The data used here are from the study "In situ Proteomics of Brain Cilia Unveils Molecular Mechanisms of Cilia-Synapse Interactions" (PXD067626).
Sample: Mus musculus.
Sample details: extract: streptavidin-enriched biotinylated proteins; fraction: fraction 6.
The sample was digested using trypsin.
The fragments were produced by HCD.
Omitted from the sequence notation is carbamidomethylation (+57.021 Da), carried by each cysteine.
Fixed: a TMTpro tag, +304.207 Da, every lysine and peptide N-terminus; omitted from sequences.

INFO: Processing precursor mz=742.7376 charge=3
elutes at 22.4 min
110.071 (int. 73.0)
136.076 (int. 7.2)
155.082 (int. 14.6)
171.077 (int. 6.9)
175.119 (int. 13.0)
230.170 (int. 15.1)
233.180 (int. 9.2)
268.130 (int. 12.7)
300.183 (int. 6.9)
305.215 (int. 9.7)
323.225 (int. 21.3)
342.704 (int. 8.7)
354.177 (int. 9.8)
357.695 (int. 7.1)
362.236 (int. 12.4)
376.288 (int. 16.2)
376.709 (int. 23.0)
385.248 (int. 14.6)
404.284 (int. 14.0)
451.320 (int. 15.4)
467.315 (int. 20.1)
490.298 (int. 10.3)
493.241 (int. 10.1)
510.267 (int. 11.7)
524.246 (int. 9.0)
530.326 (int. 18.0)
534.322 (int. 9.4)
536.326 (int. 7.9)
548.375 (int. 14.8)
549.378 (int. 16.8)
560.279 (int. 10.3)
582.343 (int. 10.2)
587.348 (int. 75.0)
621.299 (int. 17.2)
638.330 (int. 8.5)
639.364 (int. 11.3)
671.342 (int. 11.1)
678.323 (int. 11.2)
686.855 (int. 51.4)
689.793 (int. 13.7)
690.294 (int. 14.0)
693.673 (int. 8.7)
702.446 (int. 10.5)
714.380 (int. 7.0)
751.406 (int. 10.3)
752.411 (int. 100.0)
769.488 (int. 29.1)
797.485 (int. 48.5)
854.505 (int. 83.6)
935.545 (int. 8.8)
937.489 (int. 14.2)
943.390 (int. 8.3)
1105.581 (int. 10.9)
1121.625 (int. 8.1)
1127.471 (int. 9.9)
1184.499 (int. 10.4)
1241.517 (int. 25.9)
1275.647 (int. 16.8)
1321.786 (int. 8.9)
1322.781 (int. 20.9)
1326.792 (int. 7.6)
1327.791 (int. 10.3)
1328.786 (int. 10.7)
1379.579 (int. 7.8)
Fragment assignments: no ion series assigned
Candidate peptides: unknown